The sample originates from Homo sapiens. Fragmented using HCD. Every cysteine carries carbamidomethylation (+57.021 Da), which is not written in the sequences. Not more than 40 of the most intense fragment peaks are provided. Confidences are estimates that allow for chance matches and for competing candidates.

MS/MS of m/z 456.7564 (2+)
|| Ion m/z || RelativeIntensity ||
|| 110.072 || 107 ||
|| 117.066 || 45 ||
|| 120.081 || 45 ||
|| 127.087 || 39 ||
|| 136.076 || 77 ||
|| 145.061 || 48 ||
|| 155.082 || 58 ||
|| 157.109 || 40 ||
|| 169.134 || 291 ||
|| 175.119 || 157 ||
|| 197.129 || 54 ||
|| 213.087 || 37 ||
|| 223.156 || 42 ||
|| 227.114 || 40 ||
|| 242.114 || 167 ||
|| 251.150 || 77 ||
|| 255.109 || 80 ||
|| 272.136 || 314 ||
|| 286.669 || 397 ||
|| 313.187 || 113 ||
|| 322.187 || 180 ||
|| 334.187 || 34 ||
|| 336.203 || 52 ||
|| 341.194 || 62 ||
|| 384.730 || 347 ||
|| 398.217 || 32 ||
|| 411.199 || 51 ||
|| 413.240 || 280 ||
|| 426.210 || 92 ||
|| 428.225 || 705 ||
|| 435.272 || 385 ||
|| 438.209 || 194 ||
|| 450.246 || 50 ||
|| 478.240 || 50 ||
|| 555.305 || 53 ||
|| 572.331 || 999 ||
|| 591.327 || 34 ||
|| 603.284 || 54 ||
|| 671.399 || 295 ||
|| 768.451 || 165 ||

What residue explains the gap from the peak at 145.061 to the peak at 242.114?
Observed difference: 97.053. Matching residue: proline (P). Residue mass: 97.053.

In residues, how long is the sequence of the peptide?
Residue count: 8.

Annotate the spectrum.
y1 at 175.12, y2 at 322.19, y3 at 435.27, y4 at 572.33, y4^2 at 286.67, y5 at 671.40, y5^2 at 336.20, y6 at 768.45, y6^2 at 384.73, y7^2 at 413.24, b2 at 145.06, b3 at 242.11, b5 at 478.24, b6 at 591.33, y1-H2O at 157.11, y4-NH3 at 555.31, a2 at 117.07, a5 at 450.25, int GP-CO at 127.09, int GP at 155.08, int PV-CO at 169.13, int PV at 197.13, int HL-CO at 223.16, int HL at 251.15, int PVH at 334.19, int HLF at 398.22, imm H at 110.07, imm F at 120.08

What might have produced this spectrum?
#1 SGPVHLFR - very high

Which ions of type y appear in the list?
y1, y2, y3, y4, y5, y6 and y7.

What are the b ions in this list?
b2, b3, b5 and b6.